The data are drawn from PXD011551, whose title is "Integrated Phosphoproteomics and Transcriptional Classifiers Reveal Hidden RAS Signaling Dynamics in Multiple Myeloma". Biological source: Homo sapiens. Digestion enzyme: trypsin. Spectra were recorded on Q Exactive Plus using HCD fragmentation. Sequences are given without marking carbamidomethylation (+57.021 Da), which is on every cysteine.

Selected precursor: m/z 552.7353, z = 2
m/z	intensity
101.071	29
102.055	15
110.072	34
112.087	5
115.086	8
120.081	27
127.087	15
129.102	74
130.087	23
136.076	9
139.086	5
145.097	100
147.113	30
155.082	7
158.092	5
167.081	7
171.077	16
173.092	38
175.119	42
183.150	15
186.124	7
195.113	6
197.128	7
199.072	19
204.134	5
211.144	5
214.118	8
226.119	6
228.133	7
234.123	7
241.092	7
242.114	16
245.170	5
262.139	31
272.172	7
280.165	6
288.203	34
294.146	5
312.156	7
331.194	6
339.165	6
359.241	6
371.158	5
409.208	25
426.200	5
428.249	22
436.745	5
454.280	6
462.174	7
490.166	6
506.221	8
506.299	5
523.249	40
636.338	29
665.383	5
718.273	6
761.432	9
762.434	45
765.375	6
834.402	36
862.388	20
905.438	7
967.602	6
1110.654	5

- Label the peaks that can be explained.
  y1 147.113; y2 262.139; y3 409.208; y4 523.249; y5 636.338; y6 765.375; b2 173.092; y1-H2O 129.102; y1-NH3 130.087; y4-NH3 506.221; y7-H3PO4 834.402; y8-H3PO4 905.438; b2-H2O 155.082; b3-H3PO4 242.114; b4-H3PO4 371.158; a2 145.097; int(IN) 228.133; imm(E) 102.055; imm(F) 120.081

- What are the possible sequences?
  TAS(+79.97)EINFDK (0.99)

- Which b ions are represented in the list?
  b2.